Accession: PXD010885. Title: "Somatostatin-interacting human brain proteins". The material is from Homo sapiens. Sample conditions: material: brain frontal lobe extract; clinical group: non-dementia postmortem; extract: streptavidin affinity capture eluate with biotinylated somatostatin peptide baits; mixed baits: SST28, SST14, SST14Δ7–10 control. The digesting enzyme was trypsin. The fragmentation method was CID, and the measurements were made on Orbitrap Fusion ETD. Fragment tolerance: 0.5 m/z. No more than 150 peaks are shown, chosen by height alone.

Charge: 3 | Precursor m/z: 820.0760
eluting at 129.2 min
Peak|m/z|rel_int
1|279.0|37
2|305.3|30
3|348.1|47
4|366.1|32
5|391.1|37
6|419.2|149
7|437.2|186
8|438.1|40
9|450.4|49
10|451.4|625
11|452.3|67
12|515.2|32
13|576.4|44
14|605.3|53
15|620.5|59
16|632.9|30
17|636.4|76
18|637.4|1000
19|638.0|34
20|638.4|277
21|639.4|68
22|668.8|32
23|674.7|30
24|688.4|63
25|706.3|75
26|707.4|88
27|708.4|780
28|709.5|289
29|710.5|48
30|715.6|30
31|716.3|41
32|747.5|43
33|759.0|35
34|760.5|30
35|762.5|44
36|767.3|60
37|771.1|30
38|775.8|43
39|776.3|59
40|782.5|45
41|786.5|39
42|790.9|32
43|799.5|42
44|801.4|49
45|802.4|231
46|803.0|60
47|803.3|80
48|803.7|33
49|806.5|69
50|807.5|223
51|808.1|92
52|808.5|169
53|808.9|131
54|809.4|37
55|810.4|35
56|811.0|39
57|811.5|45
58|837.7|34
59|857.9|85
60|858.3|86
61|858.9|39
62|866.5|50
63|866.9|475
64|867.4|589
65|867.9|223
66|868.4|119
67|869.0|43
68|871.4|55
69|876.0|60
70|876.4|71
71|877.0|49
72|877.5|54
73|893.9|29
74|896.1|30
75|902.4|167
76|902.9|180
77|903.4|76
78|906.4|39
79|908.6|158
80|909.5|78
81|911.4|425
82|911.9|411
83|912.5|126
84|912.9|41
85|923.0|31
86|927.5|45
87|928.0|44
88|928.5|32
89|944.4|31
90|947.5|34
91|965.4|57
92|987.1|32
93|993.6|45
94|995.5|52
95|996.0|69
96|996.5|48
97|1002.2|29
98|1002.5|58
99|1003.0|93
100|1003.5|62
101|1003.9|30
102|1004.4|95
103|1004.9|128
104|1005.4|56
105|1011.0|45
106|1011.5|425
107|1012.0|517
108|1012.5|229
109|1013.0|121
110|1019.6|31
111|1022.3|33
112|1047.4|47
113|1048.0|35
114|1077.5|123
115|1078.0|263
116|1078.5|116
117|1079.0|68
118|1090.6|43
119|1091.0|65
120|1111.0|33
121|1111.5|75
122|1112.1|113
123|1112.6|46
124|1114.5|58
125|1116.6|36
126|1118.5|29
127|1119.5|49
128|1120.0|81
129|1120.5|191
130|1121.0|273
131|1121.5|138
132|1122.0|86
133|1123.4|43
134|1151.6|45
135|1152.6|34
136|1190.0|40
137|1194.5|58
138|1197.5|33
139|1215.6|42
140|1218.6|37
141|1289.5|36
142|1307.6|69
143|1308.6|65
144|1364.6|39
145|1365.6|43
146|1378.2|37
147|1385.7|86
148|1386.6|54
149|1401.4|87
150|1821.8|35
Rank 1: YDSAPATDGSGTALGWTVAWK[iTRAQ8plex] [0.99]
Modified residues: an iTRAQ 8-plex tag on K21 | Elemental formula: C104[13C]7H164N27[15N]O35 | Explained intensity: 41% | From protein: Streptavidin (P22629) | Protein positions: 84-104 | Order not shown by the fragments: Y1-D2, P5-A6, D8-G9, G11-T12
Peak identities:
b2 279.0
b3-H2O 348.1
b3 366.1
b4-H2O 419.2
b4 437.2
b4 iso1 438.1
y1 451.4
y1 iso1 452.3
b6 605.3
y2 637.4
b7 706.3
y3 708.4
y3 iso1 709.5
y11++ 747.5
y12++ 790.9
y4 807.5
b18-H2O++ 866.9
b18++ 876.0
b19-H2O++ 902.4
y5 908.6
y5 iso1 909.5
b19++ 911.4
y15++ 927.5
b10 965.4
y17-NH3++ or y17-H2O++ 1003.0
b20++ 1004.9
y17++ 1012.0
y19++ 1090.6
b12 1123.4
y7 1151.6
y7 iso1 1152.6
b13 1194.5
b14 1307.6
b14 iso1 1308.6
b15 1364.6
b19 1821.8